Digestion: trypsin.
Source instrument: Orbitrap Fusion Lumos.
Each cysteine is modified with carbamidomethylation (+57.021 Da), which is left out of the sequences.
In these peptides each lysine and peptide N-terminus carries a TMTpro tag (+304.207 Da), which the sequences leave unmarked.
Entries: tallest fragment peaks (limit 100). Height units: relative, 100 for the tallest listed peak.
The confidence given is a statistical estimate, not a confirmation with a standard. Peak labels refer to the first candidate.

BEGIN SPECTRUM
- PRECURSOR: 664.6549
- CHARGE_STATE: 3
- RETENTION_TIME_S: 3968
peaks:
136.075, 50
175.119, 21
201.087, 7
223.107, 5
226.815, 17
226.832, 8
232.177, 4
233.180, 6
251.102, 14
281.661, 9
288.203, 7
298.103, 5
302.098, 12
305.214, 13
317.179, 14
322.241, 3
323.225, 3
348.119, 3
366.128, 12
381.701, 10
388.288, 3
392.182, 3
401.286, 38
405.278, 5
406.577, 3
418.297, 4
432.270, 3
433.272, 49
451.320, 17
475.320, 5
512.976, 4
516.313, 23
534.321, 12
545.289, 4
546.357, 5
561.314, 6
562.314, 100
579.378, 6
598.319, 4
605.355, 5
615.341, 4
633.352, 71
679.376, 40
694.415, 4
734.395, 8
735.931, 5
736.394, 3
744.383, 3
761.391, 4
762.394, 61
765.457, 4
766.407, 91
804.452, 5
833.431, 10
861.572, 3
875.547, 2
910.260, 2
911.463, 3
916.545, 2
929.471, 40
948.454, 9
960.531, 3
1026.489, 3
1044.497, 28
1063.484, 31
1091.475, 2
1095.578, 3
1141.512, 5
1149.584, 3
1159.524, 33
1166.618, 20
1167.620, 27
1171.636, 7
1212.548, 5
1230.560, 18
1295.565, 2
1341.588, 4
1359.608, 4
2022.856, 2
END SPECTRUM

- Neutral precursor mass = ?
  1990.943 Da, the result of (m/z minus 1.00728) times 3.

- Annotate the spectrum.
  y1 = 175.119, y2 = 288.203, y3 = 401.286, y4 = 516.313, y5 = 679.376, y6 = 766.407, y7 = 929.471, y8 = 1044.497, y9 = 1159.524, y10 = 1230.560, y11 = 1359.608, b1 = 433.272, b2 = 562.314, b3 = 633.352, b4 = 762.394, b5 = 833.431, b6 = 948.454, b7 = 1063.484, y7-H2O = 911.463, y8-H2O = 1026.489, y9-H2O = 1141.512, y10-H2O = 1212.548, y11-H2O = 1341.588, b2-NH3 = 545.289, b3-H2O = 615.341, b4-H2O = 744.383, b9-H2O = 1295.565, a1 = 405.278, a2 = 534.321, a3 = 605.355, a4 = 734.395, internal-EA = 201.087, internal-YS-CO = 223.107, internal-YS = 251.102, internal-ADD = 302.098, internal-DYS-H2O = 348.119, internal-DYS = 366.128, internal-YDL = 392.182, immonium Y = 136.075, cleaved tag = 305.214

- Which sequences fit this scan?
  {"QEAEADDYSYDLLR": "confident, 99%"}

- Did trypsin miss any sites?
  It has none.

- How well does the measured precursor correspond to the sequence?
  The theoretical value, m/z 664.6554, yields a relative error of -0.8 ppm.

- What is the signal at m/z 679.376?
  It is y5 at m/z 679.376: the last 5 residues (YDLLR), charge 1+.

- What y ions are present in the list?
  y1, y2, y3, y4, y5, y6, y7, y8, y9, y10 and y11.